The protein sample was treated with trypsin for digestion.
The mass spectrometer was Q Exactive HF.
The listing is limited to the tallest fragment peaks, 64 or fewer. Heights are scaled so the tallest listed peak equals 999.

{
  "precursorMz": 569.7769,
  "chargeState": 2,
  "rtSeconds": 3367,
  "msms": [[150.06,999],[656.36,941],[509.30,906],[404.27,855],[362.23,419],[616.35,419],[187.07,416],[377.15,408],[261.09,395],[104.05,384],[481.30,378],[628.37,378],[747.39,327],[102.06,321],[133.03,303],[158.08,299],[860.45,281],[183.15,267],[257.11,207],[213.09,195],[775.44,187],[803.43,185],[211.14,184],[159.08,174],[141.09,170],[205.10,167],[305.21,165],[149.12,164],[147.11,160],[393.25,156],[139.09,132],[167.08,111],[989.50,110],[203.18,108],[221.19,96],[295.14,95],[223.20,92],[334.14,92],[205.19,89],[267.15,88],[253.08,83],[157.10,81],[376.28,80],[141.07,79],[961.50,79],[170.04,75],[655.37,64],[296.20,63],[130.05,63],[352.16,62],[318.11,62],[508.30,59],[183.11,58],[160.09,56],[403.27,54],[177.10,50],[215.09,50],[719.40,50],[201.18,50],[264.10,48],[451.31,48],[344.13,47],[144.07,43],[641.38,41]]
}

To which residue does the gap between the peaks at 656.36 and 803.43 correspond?
The gap is 147.07, which matches phenylalanine (F), residue mass 147.07.

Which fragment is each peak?
150.06 [y1 +M], 362.23 [b1 +[iTRAQ8plex]-G], 509.30 [b2 +F], 656.36 [b3 +F], 803.43 [b4 +F], 860.45 [b5 +G], 989.50 [b6 +E], 261.09 [y2-H2O], 318.11 [y3-H2O], 481.30 [a2], 628.37 [a3], 775.44 [a4], 961.50 [a6], 159.08 [int GE-CO], 177.10 [int FG-CO], 187.07 [int GE], 205.10 [int FG], 267.15 [int FF-CO], 295.14 [int FF], 334.14 [int FGE], 352.16 [int FFG], 102.06 [Imm-E], 104.05 [Imm-M]

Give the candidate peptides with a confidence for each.
[iTRAQ8plex]-GFFFGEM [high]

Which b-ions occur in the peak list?
b1, b2, b3, b4, b5 and b6.

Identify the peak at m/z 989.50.
The ion observed at m/z 989.50 is b6. It represents the first 6 residues (GFFFGE), charge 1+.